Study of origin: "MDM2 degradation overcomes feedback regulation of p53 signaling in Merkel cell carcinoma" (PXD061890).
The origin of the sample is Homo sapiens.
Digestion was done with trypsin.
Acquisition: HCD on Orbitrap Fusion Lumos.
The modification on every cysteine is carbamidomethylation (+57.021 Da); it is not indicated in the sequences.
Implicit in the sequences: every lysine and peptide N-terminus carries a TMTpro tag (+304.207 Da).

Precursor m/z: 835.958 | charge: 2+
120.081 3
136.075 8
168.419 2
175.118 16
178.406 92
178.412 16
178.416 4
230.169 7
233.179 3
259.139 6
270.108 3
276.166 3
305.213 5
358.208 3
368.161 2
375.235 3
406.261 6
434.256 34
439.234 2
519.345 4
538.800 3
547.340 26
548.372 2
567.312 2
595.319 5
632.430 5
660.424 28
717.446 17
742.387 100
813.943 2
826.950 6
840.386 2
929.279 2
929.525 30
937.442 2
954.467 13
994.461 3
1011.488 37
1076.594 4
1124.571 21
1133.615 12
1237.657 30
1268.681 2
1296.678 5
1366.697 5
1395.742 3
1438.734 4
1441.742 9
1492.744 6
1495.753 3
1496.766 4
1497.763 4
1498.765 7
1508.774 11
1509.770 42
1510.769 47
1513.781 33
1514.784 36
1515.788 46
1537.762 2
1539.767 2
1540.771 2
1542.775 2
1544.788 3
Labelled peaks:
mz,ion
120.081,immonium F
136.075,immonium Y
175.118,y1
259.139,y2-NH3
270.108,GPD internal
276.166,y2
305.213,tag ion
358.208,y3-NH3
368.161,FGY internal
375.235,y3
406.261,a1
434.256,b1
519.345,a2
547.340,b2
595.319,y5
632.430,a3
660.424,b3
717.446,b4
742.387,y6
826.950,precursor-H2O^2
840.386,y7-NH3
929.525,b6
937.442,y8-NH3
954.467,y8
994.461,y9-NH3
1011.488,y9
1076.594,b7
1124.571,y10
1133.615,b8
1237.657,y11
1268.681,a9
1296.678,b9
1395.742,b10
Putative peptide: ELLGPDFGYVTR
Reliability: very strong
Elemental formula: C71[13C]7H120N16[15N]2O22
Matched intensity: 52%
Cleavages seen: 10 of 11
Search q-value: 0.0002
Species: Homo sapiens
Neutral mass: 1669.901 Da